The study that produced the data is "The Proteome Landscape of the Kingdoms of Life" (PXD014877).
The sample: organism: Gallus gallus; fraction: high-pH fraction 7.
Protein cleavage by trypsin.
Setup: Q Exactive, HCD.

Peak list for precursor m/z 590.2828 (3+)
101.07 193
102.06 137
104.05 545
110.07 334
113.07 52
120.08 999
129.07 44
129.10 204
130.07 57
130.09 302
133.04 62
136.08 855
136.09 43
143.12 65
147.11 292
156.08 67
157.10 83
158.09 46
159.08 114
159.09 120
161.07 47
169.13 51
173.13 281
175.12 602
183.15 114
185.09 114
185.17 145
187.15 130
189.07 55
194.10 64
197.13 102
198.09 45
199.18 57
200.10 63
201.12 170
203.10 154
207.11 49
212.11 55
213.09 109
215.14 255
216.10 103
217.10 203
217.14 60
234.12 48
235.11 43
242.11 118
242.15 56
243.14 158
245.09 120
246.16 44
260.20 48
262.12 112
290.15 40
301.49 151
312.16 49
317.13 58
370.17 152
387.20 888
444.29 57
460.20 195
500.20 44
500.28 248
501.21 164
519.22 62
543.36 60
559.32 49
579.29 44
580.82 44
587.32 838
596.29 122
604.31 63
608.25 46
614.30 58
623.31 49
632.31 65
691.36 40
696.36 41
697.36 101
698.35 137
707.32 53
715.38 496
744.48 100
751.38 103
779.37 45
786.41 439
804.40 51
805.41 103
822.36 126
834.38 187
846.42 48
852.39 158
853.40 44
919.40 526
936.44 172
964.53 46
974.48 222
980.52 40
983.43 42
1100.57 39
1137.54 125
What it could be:
1) TTGMGAIYGMAQSIPDR, high, 99%
Modified residues: none
Calculated mass: 1767.8284 Da
Precursor error: -1.0 ppm
Share of listed intensity explained: 53%
Precursor neutral mass: 1767.827 Da
Order taken from the database: G3-A6
Annotated peaks:
- y1 +R, 175.12
- y2 +D, 290.15
- y3 +P, 387.20
- y3++, 194.10
- y4 +I, 500.28
- y5 +S, 587.32
- y6 +Q, 715.38
- y7 +A, 786.41
- y9 +GM, 974.48
- y10 +Y, 1137.54
- b2 +TT, 203.10
- b6, 519.22
- b7 +I, 632.31
- b9 +YG, 852.39
- b10 +M, 983.43
- y1-NH3, 158.09
- y3-NH3, 370.17
- y6-NH3, 698.35
- b2-H2O, 185.09
- b3-H2O, 242.11
- b6-H2O, 501.21
- b7-H2O, 614.30
- b9-H2O, 834.38
- a7, 604.31
- internal GA, 129.07
- internal TG, 159.08
- internal GM-CO, 161.07
- internal SI-CO, 173.13
- internal GM, 189.07
- internal QS-H2O, 198.09
- internal AQ, 200.10
- internal SI, 201.12
- internal PD, 213.09
- internal QS, 216.10
- internal GAI, 242.15
- internal GMGA, 317.13
- imm Q, 101.07
- imm M, 104.05
- imm Y, 136.08